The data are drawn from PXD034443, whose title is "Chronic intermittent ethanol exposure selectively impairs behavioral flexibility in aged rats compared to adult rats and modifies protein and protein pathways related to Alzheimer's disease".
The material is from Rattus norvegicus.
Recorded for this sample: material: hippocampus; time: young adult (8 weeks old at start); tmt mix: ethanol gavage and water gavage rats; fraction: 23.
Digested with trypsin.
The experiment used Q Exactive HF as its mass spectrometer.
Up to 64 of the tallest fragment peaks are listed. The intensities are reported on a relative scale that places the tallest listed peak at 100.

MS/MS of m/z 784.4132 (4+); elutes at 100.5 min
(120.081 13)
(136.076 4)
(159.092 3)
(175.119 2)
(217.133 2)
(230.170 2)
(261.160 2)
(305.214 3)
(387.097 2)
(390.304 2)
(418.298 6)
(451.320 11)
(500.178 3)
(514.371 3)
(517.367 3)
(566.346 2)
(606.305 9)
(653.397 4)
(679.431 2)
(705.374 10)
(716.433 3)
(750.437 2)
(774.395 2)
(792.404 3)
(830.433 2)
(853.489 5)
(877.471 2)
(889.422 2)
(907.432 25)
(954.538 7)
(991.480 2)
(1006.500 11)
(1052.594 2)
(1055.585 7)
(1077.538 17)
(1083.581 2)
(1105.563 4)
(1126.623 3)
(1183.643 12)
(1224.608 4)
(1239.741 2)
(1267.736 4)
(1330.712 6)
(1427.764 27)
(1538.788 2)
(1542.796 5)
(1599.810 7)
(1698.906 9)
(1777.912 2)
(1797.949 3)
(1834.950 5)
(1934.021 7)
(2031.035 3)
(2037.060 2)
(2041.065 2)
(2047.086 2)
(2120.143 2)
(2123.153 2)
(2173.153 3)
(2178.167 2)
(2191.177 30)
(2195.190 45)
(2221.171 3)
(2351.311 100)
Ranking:
1. (tmtpro)-DADVSDVAFLVVGDPFGATTHSDLILR (0.99)
Calculated monoisotopic mass: 3133.6256 Da | Share of listed intensity explained: 40% | Bonds covered: 20 of 26 | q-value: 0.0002 | Measured neutral mass: 3133.624 Da | Order not shown by the fragments: D1-D3, S22-D23
Annotation:
175.12,y1
514.37,y4
716.43,y6
853.49,y7
954.54,y8
1055.59,y9
1126.62,y10
1183.64,y11
1330.71,y12
1427.76,y13
1542.80,y14
1599.81,y15
1797.95,y17
606.31,b3
705.37,b4
792.40,b5
907.43,b6
1006.50,b7
1077.54,b8
1224.61,b9
2041.07,y19-17
774.40,b5-18
889.42,b6-18
261.16,internal-FL
120.08,Imm-F
305.21,cleaved tag